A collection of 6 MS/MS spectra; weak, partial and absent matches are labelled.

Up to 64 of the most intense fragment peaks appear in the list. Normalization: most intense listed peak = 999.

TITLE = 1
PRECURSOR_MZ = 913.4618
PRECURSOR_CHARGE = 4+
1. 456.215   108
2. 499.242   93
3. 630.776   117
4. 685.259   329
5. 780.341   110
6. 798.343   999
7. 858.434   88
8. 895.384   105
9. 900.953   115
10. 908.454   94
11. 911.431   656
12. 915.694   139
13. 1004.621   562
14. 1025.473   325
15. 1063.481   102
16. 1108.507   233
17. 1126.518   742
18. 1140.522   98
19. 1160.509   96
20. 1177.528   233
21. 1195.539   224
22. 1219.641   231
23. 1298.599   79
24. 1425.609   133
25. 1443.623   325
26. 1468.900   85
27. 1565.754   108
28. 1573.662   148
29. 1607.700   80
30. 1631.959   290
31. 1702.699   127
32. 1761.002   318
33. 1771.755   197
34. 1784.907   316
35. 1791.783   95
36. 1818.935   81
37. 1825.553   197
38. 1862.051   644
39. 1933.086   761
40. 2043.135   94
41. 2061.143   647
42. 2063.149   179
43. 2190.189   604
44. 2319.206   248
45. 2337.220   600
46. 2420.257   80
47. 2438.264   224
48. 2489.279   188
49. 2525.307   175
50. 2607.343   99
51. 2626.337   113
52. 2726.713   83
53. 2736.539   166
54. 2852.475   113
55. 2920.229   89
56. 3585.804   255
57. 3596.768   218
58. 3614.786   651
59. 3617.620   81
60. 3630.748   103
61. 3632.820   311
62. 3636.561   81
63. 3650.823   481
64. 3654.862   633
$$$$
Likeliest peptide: EHAM[+15.9949]EALLNTSTM[+15.9949]EQATEYLLTHPPPIIGGVVR
Posterior probability: 0.85
Alternative assignments: none of these 0.15
Matched intensity: 65%
Fragment assignments: {"b7": 798.343, "y18": 1933.086, "b10": 1126.518, "b8": 911.431, "y19": 2061.143, "y17": 1862.051, "y20": 2190.189, "y21": 2337.220, "y10": 1004.621, "prec": 3650.823, "b6": 685.259, "b9": 1025.473, "b13-H2O": 1443.623, "y16": 1761.002, "y15": 1631.959, "y21-H2O": 2319.206, "b10-H2O": 1108.507, "y22++": 1219.641, "y22": 2438.264, "b11-H2O": 1195.539, "b16-H2O": 1771.755, "y23": 2525.307, "b14-NH3": 1573.662, "y24": 2626.337, "b7-H2O": 780.341, "b8++": 456.215, "b16++": 895.384, "y19-H2O": 2043.135, "y14": 1468.900, "y22-H2O": 2420.257}

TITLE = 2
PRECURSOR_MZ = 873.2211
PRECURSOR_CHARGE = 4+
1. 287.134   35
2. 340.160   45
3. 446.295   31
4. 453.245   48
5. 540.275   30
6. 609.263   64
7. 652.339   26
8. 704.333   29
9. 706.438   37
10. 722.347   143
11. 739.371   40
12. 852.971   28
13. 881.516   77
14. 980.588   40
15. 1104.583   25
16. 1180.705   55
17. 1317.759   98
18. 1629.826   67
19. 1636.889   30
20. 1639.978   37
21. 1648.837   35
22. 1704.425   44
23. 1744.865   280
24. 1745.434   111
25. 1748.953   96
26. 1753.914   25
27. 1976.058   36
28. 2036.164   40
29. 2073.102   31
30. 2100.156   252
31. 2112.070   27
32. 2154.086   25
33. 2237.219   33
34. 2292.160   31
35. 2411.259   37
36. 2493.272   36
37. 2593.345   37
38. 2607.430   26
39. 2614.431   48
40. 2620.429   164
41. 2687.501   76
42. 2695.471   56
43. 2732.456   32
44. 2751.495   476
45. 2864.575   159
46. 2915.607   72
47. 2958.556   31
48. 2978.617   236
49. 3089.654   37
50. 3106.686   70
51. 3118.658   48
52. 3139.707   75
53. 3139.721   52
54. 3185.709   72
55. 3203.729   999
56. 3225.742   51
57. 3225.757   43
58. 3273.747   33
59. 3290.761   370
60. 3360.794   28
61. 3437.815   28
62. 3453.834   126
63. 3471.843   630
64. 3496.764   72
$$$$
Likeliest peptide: QASPQNLGSSGLLHPQM[+15.9949]SPLLHSLVGQHILSVK
Posterior probability: 0.90
Matched intensity: 60%
Fragment assignments: {"y30": 3203.729, "y26": 2751.495, "y31": 3290.761, "y19": 2100.156, "y28": 2978.617, "y27": 2864.575, "b7-NH3": 722.347, "prec++": 1745.434, "y12": 1317.759, "y8": 881.516, "y26-CH4SO": 2687.501, "y30-H2O": 3185.709, "y29": 3106.686, "b6-NH3": 609.263, "y11": 1180.705, "y30-CH4SO": 3139.721, "int PQNL": 453.245, "int PQN": 340.160, "y19-CH4SO": 2036.164, "b7": 739.371, "y9": 980.588, "y29-NH3": 3089.654, "b3": 287.134, "y20": 2237.219, "y31-NH3": 3273.747, "b22-H2O": 2292.160, "y4": 446.295, "y31-H2O++": 1636.889, "y24": 2607.430}

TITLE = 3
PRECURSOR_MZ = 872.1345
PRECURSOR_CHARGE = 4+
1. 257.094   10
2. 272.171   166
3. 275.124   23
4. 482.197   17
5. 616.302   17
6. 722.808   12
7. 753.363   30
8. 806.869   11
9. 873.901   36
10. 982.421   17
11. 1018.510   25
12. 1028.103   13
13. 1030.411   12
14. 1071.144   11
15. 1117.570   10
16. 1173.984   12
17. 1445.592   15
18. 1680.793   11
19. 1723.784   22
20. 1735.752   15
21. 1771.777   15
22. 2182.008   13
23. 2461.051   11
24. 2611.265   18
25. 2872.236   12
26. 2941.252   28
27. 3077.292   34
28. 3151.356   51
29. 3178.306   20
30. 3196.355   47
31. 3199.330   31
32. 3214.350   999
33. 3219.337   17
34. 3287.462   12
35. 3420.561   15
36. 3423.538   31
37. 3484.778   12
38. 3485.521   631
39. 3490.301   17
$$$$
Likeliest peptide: HHWM[+15.9949]YNATSYHHSYEDTGLLC[+57.0215]IHASADPR
Posterior probability: 0.90
Matched intensity: 79%
Fragment assignments: {"b27": 3214.350, "prec": 3485.521, "y2": 272.171, "b27-H2O": 3196.355, "y7": 753.363, "b24": 2941.252, "b2": 275.124, "b11+++": 482.197, "y6": 616.302, "b19++": 1173.984, "y27+++": 1071.144}

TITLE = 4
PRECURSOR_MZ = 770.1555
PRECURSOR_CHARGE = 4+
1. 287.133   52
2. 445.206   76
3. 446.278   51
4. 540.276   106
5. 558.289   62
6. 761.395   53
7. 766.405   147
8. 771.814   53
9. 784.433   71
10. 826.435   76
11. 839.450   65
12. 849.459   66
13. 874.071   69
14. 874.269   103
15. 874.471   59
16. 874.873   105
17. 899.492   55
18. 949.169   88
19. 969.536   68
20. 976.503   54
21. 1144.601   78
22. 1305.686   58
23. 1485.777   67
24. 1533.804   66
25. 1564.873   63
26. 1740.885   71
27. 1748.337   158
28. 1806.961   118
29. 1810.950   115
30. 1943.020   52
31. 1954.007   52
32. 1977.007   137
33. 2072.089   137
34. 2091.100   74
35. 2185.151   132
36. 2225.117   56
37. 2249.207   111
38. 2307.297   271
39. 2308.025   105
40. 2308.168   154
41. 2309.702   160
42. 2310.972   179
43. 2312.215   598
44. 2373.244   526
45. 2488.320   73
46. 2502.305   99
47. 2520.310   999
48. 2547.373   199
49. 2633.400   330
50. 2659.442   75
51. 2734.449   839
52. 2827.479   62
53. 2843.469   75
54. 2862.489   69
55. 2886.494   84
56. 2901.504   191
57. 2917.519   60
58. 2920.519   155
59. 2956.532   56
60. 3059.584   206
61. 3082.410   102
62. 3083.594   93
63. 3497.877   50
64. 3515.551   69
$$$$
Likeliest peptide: SAGQTLFSTIGAHGTLLQHSTWHTVIWK
Posterior probability: 0.90
Matched intensity: 43%
Fragment assignments: {"y22": 2520.310, "y24": 2734.449, "y21": 2373.244, "y23": 2633.400, "y26-H2O": 2901.504, "y18": 2072.089, "y19": 2185.151, "y15": 1806.961, "b6-H2O": 540.276, "y22-H2O": 2502.305, "b5": 445.206, "y25": 2862.489, "y7": 969.536, "b6": 558.289, "int GQT": 287.133, "y3": 446.278}

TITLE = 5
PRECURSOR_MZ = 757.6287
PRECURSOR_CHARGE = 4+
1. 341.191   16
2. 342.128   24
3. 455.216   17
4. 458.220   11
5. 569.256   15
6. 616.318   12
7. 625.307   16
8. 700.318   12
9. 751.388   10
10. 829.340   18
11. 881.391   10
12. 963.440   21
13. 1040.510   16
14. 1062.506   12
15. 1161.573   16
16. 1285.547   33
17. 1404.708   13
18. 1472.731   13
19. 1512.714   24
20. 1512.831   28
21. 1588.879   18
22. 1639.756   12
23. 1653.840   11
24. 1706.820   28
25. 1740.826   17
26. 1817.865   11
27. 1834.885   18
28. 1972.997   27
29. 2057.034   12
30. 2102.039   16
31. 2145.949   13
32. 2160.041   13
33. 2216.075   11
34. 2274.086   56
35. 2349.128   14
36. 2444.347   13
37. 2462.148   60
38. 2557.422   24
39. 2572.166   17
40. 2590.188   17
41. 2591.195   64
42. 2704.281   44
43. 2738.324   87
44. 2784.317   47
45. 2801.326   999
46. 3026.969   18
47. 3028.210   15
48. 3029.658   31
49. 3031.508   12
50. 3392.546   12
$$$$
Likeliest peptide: IIPLEDMNEFTAHILEVVNSHMM[+15.9949]LSK
Posterior probability: 0.45
Alternative assignments: IIPLEDMNEFTAHILEVVNSHM[+15.9949]MLSK 0.45
Fragment assignments under the best match: {"y24": 2801.326, "y22": 2591.195, "y21": 2462.148, "y24-NH3": 2784.317, "y23": 2704.281, "y17": 1972.997, "y8": 963.440, "int PLED": 455.216, "y18": 2102.039, "y10": 1161.573, "y5": 625.307, "y9": 1062.506, "y19": 2216.075, "y14": 1653.840}

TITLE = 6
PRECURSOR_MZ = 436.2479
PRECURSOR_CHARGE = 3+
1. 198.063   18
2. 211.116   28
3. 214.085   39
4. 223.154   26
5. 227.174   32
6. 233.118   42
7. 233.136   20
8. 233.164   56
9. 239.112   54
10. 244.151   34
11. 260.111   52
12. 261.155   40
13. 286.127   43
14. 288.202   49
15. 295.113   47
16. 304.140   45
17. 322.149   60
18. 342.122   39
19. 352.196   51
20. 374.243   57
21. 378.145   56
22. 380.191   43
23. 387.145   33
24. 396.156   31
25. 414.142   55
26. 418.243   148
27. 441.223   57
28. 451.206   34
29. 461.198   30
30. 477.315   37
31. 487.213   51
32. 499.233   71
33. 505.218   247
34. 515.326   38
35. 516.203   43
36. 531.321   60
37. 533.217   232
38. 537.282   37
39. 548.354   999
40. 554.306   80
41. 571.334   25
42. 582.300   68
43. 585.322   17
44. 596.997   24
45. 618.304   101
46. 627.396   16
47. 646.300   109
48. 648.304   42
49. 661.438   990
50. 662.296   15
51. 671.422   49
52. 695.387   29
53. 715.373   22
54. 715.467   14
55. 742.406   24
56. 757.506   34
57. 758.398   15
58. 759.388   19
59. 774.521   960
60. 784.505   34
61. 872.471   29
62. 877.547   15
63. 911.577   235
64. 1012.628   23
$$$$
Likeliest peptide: FM[+15.9949]THLILFLR
Posterior probability: 0.99
Matched intensity: 77%
Fragment assignments: {"y4": 548.354, "y5": 661.438, "y6": 774.521, "a4": 505.218, "y7": 911.577, "b4": 533.217, "y3-NH3": 418.243, "b5": 646.300, "a5": 618.304, "int M[+15.9949]THL": 499.233, "b5-CH4SO": 582.300, "int ILF": 374.243, "b3-H2O": 378.145, "int TH": 239.112, "int THL": 352.196, "y2": 288.202, "b2": 295.113, "int HLIL": 477.315, "int LI": 227.174, "b3": 396.156, "b7": 872.471, "b6-CH4SO": 695.387, "int TH-CO": 211.116, "y9-H2O++": 571.334, "y8": 1012.628, "b6": 759.388}

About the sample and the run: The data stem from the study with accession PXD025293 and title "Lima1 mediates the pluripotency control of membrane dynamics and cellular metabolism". The biological source of the sample is Mus musculus. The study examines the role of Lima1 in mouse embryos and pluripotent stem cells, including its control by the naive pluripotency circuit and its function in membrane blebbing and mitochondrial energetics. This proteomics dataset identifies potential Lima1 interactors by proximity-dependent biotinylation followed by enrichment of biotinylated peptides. Proteolysis: trypsin. Source instrument: timsTOF Pro. Charge deconvolution was applied to those fragments whose charge was readable.